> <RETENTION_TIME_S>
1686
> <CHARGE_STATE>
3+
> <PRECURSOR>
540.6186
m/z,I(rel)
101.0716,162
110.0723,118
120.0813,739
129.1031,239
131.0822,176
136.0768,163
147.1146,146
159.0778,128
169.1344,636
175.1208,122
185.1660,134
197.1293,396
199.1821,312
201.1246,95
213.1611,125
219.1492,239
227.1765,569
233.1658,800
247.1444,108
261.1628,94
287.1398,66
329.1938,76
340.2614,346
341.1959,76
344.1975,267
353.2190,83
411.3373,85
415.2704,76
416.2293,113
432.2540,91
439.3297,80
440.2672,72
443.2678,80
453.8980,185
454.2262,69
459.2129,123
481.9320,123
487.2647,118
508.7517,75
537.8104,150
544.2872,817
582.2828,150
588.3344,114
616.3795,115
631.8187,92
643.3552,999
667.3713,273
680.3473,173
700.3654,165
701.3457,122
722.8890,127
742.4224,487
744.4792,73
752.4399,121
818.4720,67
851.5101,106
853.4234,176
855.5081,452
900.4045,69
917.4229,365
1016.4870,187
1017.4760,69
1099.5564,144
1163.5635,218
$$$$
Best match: FIPVFVSENM[+15.9949]VGHK (99%)
Mods: oxidation on M10
Calculated mass: 1618.8177 Da
Matched intensity: 35%
Bonds covered: 9 of 13
Observed mass: 1618.834 Da
Order not fixed by the main ion series: F1-I2, S7-E8, N9-M10, G12-H13
Ions assigned:
* 110.07 = H immonium
* 120.08 = F immonium
* 129.10 = y1-H2O
* 147.11 = y1
* 233.17 = a2
* 261.16 = b2
* 341.20 = y3
* 344.20 = internal-PVF
* 440.27 = y4
* 443.27 = internal-PVFV
* 453.90 = y12+++
* 459.21 = y8++
* 508.75 = y9++
* 582.28 = y10++
* 631.82 = y11++
* 680.35 = y12++
* 701.35 = y6
* 853.42 = y8-CH4SO
* 900.40 = y8-NH3
* 917.42 = y8
* 1016.49 = y9
* 1099.56 = y10-CH4SO
* 1163.56 = y10

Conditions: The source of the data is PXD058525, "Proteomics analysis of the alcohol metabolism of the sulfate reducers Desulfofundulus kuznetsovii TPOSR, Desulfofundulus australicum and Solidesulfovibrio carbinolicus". Conditions of this sample: material: cells; genotype: wild type; treatment: electron donor: methanol; dose: 20 mM; medium: sulfate basal medium with cobalt and vitamin B12; time: mid-exponential phase. The sample was digested using trypsin. These are HCD spectra acquired on Orbitrap Exploris 480.